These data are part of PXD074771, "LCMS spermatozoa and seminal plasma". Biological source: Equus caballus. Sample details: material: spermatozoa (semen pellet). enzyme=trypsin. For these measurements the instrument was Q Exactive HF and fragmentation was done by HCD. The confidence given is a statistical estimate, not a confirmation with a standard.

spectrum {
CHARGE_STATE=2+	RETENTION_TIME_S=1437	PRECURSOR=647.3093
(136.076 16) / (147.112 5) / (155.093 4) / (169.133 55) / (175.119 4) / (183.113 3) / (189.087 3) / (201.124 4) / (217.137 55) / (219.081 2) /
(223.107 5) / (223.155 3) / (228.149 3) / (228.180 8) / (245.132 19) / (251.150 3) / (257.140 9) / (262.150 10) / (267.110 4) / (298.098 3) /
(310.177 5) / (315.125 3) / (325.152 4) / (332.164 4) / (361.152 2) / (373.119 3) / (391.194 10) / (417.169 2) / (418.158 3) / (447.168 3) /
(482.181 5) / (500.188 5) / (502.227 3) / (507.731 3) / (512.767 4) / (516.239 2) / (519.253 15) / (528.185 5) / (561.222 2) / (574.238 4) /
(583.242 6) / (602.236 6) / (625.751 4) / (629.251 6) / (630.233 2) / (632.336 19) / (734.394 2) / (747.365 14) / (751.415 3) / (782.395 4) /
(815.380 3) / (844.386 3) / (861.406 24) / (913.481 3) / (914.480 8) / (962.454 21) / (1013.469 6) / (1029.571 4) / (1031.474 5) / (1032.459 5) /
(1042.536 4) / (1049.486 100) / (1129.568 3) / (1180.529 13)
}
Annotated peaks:
m/z 175.119: y1
m/z 262.150: y2
m/z 391.194: y3
m/z 519.253: y4
m/z 632.336: y5
m/z 747.365: y6
m/z 861.406: y7
m/z 962.454: y8
m/z 1049.486: y9
m/z 1180.529: y10
m/z 245.132: b2
m/z 332.164: b3
m/z 1032.459: b9
m/z 502.227: y4-NH3
m/z 844.386: y7-NH3
m/z 1031.474: y9-H2O
m/z 516.239: y9-H2O(2+)
m/z 217.137: a2
m/z 189.087: int(ST)
m/z 219.081: int(MS)
m/z 418.158: int(STND)
Best hit: LMSTNDLQESR (0.99)
Chemical formula: C51H88N16O21S; Error: +0.8 ppm; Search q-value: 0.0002; Protein match: Legumain (LGMN, F6QSX9); Position in protein: 330-340; Organism: Equus caballus; Measured neutral mass: 1292.604 Da